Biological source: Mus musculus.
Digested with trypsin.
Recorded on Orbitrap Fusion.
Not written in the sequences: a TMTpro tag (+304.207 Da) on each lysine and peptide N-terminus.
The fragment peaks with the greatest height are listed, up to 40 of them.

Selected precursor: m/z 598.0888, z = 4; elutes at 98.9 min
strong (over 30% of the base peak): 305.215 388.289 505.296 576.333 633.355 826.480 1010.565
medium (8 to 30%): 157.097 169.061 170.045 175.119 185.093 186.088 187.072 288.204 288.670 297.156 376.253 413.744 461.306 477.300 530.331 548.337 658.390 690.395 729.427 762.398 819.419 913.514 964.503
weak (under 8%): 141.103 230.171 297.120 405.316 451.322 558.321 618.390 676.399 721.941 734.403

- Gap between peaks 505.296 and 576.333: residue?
  The peaks are 71.037 apart, matching alanine (A) with residue mass 71.037.

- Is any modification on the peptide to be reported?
  None.

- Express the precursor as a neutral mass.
  That works out to 2388.326 Da: (m/z − 1.00728) × 4.

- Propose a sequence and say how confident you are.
  #1 AEAGEGQKPSPAQLELR | 99%

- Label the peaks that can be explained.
  175.119 y1; 288.204 y2; 530.331 y4; 658.390 y5; 729.427 y6; 826.480 y7; 413.744 y7^2; 913.514 y8; 1010.565 y9; 721.941 y10^2; 376.253 b1; 505.296 b2; 576.333 b3; 633.355 b4; 762.398 b5; 819.419 b6; 690.395 b8^2; 558.321 b3-H2O; 477.300 a2; 548.337 a3; 734.403 a5; 157.097 int. PS-CO; 169.061 int. GE-H2O; 185.093 int. PS; 186.088 int. GQ; 187.072 int. GE; 297.156 int. PAQ; 618.390 int. GQK; 305.215 cleaved tag

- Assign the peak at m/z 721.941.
  Identity of m/z 721.941: y10^2 - the last 10 residues (KPSPAQLELR), charge 2+.

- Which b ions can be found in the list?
  b1, b2, b3, b4, b5, b6 and b8.

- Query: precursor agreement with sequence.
  The calculated m/z is 598.0887, so the error is +0.1 ppm.